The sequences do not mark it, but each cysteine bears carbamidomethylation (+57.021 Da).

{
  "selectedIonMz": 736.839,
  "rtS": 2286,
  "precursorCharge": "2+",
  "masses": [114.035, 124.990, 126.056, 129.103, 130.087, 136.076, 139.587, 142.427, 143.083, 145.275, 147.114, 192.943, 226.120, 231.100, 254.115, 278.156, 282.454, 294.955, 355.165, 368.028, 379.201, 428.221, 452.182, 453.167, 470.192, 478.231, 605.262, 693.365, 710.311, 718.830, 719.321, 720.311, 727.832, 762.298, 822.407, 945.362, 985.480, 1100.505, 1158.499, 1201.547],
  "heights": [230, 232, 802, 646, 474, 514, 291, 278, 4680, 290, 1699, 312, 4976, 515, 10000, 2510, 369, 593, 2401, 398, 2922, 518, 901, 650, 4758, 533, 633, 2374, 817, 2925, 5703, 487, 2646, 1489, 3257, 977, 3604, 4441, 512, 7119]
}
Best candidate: (ac)-TQTDYENSLTMK, probability 99%
Modifications: acetylation on the N-terminus | Theoretical neutral mass: 1471.6501 Da | Matched intensity: 64% | Cleavages seen: 8 of 11 | Protein match: Anoctamin-6 (ANO6, Q4KMQ2) | Protein positions: 542-553 | Precursor neutral mass: 1471.663 Da | Stretches of unproven order: T1-Q2, N7-L9
Fragment ions:
y1-H2O	129.103
y1-NH3	130.087
imm(Y)	136.076
y1	147.114
b2-H2O	254.115
y2	278.156
b3-H2O	355.165
y3	379.201
b4-H2O	470.192
y6	693.365
prec-H2O²⁺	727.832
b6-H2O	762.298
y7	822.407
y8	985.480
y9	1100.505
y10	1201.547

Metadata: Taxon: Homo sapiens. enzyme=trypsin. Fragmented by HCD.